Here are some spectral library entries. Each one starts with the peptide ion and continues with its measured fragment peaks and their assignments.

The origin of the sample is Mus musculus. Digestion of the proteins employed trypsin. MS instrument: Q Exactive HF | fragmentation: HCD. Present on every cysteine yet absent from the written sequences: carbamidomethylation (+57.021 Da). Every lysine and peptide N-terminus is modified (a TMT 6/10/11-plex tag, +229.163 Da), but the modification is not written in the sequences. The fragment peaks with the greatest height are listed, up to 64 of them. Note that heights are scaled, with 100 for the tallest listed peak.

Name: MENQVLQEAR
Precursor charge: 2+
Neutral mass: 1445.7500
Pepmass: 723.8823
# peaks
[134.993,72]
[157.109,4] y1-18
[158.092,26] y1-17
[166.965,11]
[173.150,6]
[175.119,57] y1
[176.160,6]
[186.153,5]
[188.160,16]
[226.082,10] int(EN-18)
[229.130,15] y2-17
[230.170,100] tag ion
[230.176,10]
[242.150,8] int(LQ)
[243.109,11] int(NQ)
[244.093,4] int(EN)
[246.156,65] y2
[248.181,61]
[258.108,7] int(QE)
[301.421,5]
[329.145,5] int(QEA)
[333.215,16] a1
[337.114,5]
[340.161,4]
[342.177,8] int(NQV)
[354.141,6] int(ENQ-18)
[358.172,4] y3-17
[361.210,26] b1
[371.192,4] int(LQE)
[372.151,11] int(ENQ)
[375.198,5] y3
[376.276,4]
[382.166,16]
[426.198,6]
[462.258,10] a2
[471.220,5] int(ENQV)
[486.230,4] y4-17
[490.253,24] b2
[503.257,7] y4
[521.238,6]
[551.211,5]
[576.301,4] a3
[588.229,7]
[604.296,21] b3
[616.341,12] y5
[621.322,13]
[704.360,19] a4
[715.408,5] y6
[732.355,64] b4
[803.429,9] a5
[814.396,5] b5-17
[831.423,38] b5
[843.469,7] y7
[940.482,4] y8-17
[944.507,17] b6
[957.511,14] y8
[1072.567,6] b7
[1086.553,10] y9
[1201.605,4] b8
[1217.594,9]
[1271.604,7]
[1288.630,21]
[1289.630,34]
[1291.639,18]
Est. probability: 99%

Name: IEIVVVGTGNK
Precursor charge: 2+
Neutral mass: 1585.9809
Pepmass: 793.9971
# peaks
[125.412,2]
[136.076,3]
[146.333,2]
[147.154,1]
[152.688,1]
[168.353,2]
[170.827,1]
[171.165,1]
[173.150,2]
[175.119,3]
[175.156,3]
[182.521,1]
[186.153,6]
[188.159,5]
[194.930,1]
[212.295,1]
[229.167,3]
[230.170,100] tag ion
[230.176,7]
[242.703,1]
[243.134,3] int(EI)
[248.181,15]
[278.604,1]
[301.427,19]
[313.243,2]
[315.259,17] a1
[323.909,2]
[330.270,2]
[331.516,1]
[342.202,3] int(EIV)
[343.254,21] b1
[376.275,12] y1
[382.165,2]
[406.902,2]
[407.134,1]
[444.302,9] a2
[472.296,58] b2
[490.319,2] y2
[505.297,2]
[522.763,2]
[547.340,8] y3
[552.382,1]
[557.387,7] a3
[585.381,39] b3
[588.415,2]
[627.528,2]
[648.386,6] y4
[656.453,2] a4
[675.758,1]
[684.449,33] b4
[687.397,3] y5-18
[691.175,1]
[705.409,24] y5
[725.495,3]
[755.523,2] a5
[783.517,18] b5
[804.479,15] y6
[879.420,1]
[882.586,2] b6
[903.543,10] y7
[939.608,2] b7
[1002.614,5] y8
[1279.754,2]
Est. probability: 99%